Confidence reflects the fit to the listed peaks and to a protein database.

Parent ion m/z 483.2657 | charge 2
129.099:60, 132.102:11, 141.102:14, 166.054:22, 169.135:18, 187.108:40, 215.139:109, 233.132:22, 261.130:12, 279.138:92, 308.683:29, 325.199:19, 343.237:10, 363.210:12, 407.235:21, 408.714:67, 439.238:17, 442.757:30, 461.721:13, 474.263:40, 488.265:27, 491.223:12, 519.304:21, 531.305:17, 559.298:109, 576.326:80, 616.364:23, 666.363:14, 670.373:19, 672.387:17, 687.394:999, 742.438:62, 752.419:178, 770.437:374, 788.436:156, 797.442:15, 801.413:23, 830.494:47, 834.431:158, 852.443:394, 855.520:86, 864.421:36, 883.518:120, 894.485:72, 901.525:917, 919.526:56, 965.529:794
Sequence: APRYAKM(ox)L [99%]
Theoretical neutral mass: 964.5164 Da | Precursor mass error: +0.4 ppm | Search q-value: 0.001 | Source protein: Probable ATP-dependent RNA helicase DHX37 (DHX37, Q8IY37) | Location: 781-788 | Neutral mass: 964.517 Da | Residues the ladder does not order: none
Fragment annotation: 132.102 [y1], 141.102 [a2], 215.139 [y2-CH4SO], 279.138 [y2], 325.199 [b3], 343.237 [y3-CH4SO], 407.235 [y3], 408.714 [b7-H2O 2+], 439.238 [y7-NH3 2+], 474.263 [prec-H2O 2+], 488.265 [b4], 519.304 [int RYAK], 531.305 [a5], 559.298 [b5], 670.373 [b6-NH3], 687.394 [b6], 770.437 [b7-CH4SO], 797.442 [y6], 830.494 [y7-CH4SO], 834.431 [b7], 894.485 [y7], 965.529 [prec]

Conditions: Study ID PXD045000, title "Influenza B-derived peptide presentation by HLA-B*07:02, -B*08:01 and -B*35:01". This sample is of Homo sapiens origin. Recorded for this sample: strain: C1R.B*07:02; material: B-lymphoblastoid cells; genotype: transfected with HLA-B*07:02; treatment: uninfected; extract: HLA class I peptides immunopurified with W6/32 antibody; fraction: pool 5. These are peptides measured without any protease digest. Mass spectrometer: Q Exactive.